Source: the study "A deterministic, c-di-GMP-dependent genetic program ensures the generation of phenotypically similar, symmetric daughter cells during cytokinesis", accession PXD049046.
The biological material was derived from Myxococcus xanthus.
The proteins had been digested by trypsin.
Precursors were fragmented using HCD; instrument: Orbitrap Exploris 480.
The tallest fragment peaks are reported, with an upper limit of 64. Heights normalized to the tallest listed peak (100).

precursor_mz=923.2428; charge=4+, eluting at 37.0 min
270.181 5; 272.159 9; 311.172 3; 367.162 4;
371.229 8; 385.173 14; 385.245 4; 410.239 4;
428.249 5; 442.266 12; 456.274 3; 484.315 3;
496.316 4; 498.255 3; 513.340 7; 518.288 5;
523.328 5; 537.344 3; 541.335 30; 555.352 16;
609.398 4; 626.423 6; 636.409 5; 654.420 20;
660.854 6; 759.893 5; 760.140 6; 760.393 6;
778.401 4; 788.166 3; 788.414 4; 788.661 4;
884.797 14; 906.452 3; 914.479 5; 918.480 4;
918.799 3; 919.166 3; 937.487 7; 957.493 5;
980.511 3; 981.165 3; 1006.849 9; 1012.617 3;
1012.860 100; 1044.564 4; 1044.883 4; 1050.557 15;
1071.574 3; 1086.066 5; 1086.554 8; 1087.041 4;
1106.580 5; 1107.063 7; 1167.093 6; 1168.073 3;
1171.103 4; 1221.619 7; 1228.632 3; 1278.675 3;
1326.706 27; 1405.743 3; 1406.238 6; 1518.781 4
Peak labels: 270.181 b3; 272.159 internal TGL; 311.172 internal APAA; 371.229 b4; 385.173 internal PEGT; 385.245 internal TGLL; 410.239 b5-H2O; 428.249 b5; 513.340 a6; 518.288 y10^2; 523.328 b6-H2O; 541.335 b6; 626.423 a7; 636.409 b7-H2O; 654.420 b7; 660.854 y13^2; 884.797 y25^3; 918.480 y26^3; 937.487 y27^3; 957.493 y18^2; 980.511 y28^3; 1012.860 y29^3; 1050.557 y30^3; 1071.574 b21^2; 1106.580 y21^2; 1171.103 y22^2; 1221.619 y23^2; 1326.706 y25^2; 1405.743 y27^2; 1406.238 b27^2; 1518.781 y29^2
Ranking:
- AVVTGLLPEGTPLTEAQVHEVLDAVDRAPAAAPPER - 90%
PTMs: none
Matched intensity: 68%
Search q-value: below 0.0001
Protein match: Insulinase family protein (HNV28_14100, A0A7Y4IHK9)
Location: 469-504